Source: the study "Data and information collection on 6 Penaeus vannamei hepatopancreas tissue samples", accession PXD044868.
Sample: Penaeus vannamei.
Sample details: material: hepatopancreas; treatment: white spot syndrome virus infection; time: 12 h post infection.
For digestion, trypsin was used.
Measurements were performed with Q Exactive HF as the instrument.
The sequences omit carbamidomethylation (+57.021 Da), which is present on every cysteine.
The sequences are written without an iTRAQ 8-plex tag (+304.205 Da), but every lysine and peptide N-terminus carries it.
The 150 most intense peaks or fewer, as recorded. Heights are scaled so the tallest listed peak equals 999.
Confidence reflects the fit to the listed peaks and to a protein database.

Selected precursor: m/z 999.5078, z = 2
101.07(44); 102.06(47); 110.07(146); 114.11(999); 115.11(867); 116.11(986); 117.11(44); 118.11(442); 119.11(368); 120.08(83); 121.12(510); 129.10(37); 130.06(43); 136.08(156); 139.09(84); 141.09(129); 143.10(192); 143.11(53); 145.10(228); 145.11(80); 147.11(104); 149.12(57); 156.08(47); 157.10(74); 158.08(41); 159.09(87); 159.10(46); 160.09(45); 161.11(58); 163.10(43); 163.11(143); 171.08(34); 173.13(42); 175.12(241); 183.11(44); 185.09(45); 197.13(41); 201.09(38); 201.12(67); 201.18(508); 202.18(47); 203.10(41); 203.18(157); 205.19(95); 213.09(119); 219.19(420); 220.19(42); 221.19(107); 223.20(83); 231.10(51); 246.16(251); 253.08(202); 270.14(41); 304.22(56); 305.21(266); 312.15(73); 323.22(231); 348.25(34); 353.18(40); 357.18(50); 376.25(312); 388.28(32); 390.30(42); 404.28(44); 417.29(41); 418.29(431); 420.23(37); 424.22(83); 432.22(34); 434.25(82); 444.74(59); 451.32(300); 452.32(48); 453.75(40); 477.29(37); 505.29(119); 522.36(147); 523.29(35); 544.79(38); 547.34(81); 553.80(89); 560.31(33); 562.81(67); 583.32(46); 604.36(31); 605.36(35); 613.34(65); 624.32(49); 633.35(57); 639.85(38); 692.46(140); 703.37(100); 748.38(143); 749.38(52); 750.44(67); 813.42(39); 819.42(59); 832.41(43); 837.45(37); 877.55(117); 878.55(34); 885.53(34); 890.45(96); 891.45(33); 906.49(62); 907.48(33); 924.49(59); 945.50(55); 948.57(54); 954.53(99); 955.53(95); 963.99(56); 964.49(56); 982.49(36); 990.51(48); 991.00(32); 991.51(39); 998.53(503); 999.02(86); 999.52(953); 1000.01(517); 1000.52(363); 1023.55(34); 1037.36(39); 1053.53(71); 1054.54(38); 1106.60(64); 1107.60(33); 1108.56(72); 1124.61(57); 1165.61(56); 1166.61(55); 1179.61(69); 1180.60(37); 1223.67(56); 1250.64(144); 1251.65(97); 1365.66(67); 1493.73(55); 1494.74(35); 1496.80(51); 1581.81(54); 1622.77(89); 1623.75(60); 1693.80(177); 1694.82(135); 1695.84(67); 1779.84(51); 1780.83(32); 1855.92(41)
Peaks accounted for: y2 +RA (246.16), y4 +AD (432.22), y7 +SLA (703.37), y8 +E (832.41), y9 +L (945.50), y10 +Y (1108.56), y12 +AA (1250.64), y13 +D (1365.66), y14 +Q (1493.73), y15 +E (1622.77), b1 +A (376.25), b2 +E (505.29), b3 +Q (633.35), b4 +D (748.38), b5 +A (819.42), b6 +A (890.45), b7 +Y (1053.53), a1 (348.25), a3 (605.36), precursor-H2O²⁺ (990.51), precursor-NH3²⁺ (991.00), immonium Q (101.07), immonium E (102.06), immonium Y (136.08), reporter (114.11), reporter (115.11), reporter (116.11), reporter (117.11), reporter (118.11), reporter (119.11), reporter (121.12), b4+i (749.38), b6+i (891.45), y12+i (1251.65), y14+i (1494.74)
Possible sequences:
* AEQDAAYLESLAADRA: firm
Explained intensity: 36% | Bond coverage: 11 of 15 | Protein match: FAS-associated factor 1 (C7M84_010372, A0A423T471) | Species: Penaeus vannamei | Precursor neutral mass: 1997.001 Da